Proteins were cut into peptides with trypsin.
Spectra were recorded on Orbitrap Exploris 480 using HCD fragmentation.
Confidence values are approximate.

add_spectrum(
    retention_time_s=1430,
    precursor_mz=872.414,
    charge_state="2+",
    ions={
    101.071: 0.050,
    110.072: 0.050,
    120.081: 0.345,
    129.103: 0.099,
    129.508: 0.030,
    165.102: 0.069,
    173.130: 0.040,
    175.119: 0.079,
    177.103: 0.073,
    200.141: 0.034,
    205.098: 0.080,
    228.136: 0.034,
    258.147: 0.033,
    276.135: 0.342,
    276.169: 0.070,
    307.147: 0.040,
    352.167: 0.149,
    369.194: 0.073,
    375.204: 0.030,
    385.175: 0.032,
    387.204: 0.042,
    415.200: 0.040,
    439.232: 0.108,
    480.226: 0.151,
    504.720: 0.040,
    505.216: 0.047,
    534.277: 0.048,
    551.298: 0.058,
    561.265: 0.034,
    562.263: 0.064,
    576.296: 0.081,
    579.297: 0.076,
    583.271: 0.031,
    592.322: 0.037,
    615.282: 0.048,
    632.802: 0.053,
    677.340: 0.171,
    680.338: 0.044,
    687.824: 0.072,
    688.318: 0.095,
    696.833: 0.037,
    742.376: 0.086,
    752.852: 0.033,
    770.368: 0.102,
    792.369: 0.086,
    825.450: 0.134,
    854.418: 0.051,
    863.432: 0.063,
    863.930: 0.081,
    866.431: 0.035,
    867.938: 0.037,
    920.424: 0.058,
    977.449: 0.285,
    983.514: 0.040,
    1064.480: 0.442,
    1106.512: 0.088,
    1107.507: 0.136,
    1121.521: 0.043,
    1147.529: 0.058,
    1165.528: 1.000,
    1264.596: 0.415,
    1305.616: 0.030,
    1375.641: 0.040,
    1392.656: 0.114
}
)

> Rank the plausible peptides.
* GFFQVTSGQDTHYTR | 0.99

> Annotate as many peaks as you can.
Imm-Q at 101.071 | Imm-H at 110.072 | Imm-F at 120.081 | y1 at 175.119 | a2 at 177.103 | int(QV-CO) at 200.141 | b2 at 205.098 | int(QV) at 228.136 | int(FQ) at 276.135 | y2 at 276.169 | b3 at 352.167 | int(FQV) at 375.204 | y3 at 439.232 | b4 at 480.226 | a5 at 551.298 | b5-NH3 at 562.263 | y4 at 576.296 | b5 at 579.297 | y10 2+ at 583.271 | y11 2+ at 632.802 | y5 at 677.340 | b6 at 680.338 | y12-H2O 2+ at 687.824 | y12-NH3 2+ at 688.318 | y12 2+ at 696.833 | y13 2+ at 770.368 | y6 at 792.369 | y7 at 920.424 | y8 at 977.449 | y9 at 1064.480 | y10-H2O at 1147.529 | y10 at 1165.528 | y11 at 1264.596 | y12-NH3 at 1375.641 | y12 at 1392.656

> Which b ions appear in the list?
b2, b3, b4, b5 and b6.